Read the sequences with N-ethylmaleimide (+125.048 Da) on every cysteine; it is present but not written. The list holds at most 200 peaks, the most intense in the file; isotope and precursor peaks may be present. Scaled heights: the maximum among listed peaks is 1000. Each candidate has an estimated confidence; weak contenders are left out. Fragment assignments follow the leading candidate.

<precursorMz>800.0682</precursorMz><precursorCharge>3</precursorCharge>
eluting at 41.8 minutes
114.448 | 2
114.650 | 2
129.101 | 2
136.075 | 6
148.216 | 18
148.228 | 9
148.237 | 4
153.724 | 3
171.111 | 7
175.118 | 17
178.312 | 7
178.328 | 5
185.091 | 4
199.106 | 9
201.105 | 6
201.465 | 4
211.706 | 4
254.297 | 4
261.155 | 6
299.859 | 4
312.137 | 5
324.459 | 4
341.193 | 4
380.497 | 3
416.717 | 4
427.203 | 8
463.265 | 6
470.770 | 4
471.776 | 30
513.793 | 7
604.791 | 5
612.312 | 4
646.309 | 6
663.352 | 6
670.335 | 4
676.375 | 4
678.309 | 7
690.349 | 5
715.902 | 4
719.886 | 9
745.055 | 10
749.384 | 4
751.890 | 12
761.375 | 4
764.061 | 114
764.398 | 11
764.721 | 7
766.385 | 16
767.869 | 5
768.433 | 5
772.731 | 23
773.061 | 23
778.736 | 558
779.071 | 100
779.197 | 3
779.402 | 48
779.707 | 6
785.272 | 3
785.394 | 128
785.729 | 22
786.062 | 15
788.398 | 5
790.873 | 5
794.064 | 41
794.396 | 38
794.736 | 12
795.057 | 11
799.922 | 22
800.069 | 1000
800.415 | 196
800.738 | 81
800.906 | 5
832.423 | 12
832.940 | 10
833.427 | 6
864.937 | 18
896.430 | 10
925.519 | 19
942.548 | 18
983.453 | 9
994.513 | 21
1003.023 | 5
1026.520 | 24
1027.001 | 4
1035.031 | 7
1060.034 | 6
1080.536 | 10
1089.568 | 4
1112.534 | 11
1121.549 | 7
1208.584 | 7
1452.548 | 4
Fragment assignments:
175.118,y1 +R
942.548,y8
471.776,y8++
751.890,y14++
864.937,y16++ +PE
1035.031,y19++ +PSR
766.385,y21+++ +PM
199.106,b2 +TP
427.203,b4 +MP
670.335,b6 +SR
896.430,b8 +PE
983.453,b9 +S
1208.584,b12 +PGA
604.791,b12++
678.309,b13++ +M[Oxidation]
1112.534,b21++
925.519,y8-NH3
463.265,y8-NH3++
513.793,y9-NH3++
719.886,y14-CH4SO++
832.940,y16-CH4SO++
1026.520,y19-NH3++
312.137,b3-H2O
749.384,b7-H2O
171.111,a2
778.736,precursor-CH4SO+++
794.064,precursor-H2O+++
800.069,precursor+++
341.193,internal-PSR
779.071,precursor-CH4SO+++ iso1
779.402,precursor-CH4SO+++ iso2
794.396,precursor-H2O+++ iso1
794.736,precursor-H2O+++ iso2
Likeliest peptide: TPMPSRPESPGAM[Oxidation]TPSINSLRR
Reliability: probable
Modifications: oxidation on M13
Monoisotopic mass: 2397.1893 Da
Mass error: -2.7 ppm
Intensity explained: 69%
Bonds covered: 11 of 21
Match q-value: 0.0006
Neutral mass: 2397.183 Da
Order not fixed by the main ion series: S5-R6, P7-E8, P10-A12, P15-R21

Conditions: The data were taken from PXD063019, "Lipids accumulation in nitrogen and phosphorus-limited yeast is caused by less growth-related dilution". Species listed for the study: Yarrowia lipolytica and Rhodotorula toruloides. The sample: strain: IFO0880; material: cells; method: label-free data-dependent acquisition, Orbitrap Fusion Lumos. Enzyme: trypsin. For these spectra the fragmentation method was HCD.